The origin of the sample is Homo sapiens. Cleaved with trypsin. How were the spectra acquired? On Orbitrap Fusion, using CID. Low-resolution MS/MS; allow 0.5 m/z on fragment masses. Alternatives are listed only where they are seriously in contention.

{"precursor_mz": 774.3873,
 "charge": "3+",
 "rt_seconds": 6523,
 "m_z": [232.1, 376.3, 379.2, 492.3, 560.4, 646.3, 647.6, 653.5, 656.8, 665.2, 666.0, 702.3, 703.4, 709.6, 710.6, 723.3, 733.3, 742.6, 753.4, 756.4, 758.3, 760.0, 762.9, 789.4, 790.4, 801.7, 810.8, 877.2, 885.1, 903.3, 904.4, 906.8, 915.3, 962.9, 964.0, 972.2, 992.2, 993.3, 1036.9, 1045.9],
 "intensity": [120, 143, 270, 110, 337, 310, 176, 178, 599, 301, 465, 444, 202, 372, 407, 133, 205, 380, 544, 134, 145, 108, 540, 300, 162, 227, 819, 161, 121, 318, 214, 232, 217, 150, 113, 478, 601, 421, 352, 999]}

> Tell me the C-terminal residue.
Arginine (R)

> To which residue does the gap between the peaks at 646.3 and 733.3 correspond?
The two peaks differ by 87.0; this matches serine (S), residue mass 87.0.

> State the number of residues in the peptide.
It has 20 residues.

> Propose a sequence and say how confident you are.
[+229.1629]-NC[+57.0215]AASGSDPTDLNSPLLFGR
Match probability: 0.99
Other candidates: none

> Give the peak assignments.
232.1 -> y(2) +GR, 379.2 -> y(3) +F, 492.3 -> y(4) +L, 702.3 -> y(6) +PL, 789.4 -> y(7) +S, 903.3 -> y(8) +N, 665.2 -> y(12)++, 723.3 -> y(13)++ +D, 646.3 -> b(4), 733.3 -> b(5) +S, 877.2 -> b(7) +GS, 653.5 -> b(11)++, 709.6 -> b(12)++ +L, 810.8 -> b(14)++ +NS, 915.3 -> b(16)++ +PL, 972.2 -> b(17)++ +L, 1045.9 -> b(18)++ +F, 962.9 -> b(17)-H2O++, 703.4 -> y(6) isotope, 904.4 -> y(8) isotope

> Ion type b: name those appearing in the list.
b4, b5, b7, b11, b12, b14, b16, b17 and b18.

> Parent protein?
Dual E2 ubiquitin-conjugating enzyme/E3 ubiquitin-protein ligase BIRC6 (BIRC6, Q9NR09), residues 3403 to 3422.